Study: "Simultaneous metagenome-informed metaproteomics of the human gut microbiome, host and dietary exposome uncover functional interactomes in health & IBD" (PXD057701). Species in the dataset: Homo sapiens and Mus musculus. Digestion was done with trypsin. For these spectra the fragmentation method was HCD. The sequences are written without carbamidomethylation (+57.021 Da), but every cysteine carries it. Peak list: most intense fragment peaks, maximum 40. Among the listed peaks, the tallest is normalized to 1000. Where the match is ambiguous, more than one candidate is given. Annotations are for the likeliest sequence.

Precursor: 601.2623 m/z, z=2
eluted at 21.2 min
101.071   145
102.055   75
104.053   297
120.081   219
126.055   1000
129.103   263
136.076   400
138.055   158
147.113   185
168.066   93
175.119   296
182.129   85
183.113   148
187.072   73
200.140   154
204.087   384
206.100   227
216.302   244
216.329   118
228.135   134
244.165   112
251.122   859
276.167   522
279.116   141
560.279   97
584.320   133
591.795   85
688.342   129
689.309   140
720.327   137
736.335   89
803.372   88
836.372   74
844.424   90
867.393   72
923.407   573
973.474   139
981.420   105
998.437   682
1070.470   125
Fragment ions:
175.119  y1
276.167  y2
836.372  y5
923.407  y6
1070.470  y7
279.116  b2
251.122  a2
101.071  Imm-Q
104.053  Imm-M
120.081  Imm-F
Peptide: MFSQN(hexnac)DTR
Assignment confidence: 85%
Monoisotopic mass: 1200.5081 Da | Intensity explained: 36% | Cleavages seen: 5 of 7 | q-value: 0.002 | Measured neutral mass: 1200.510 Da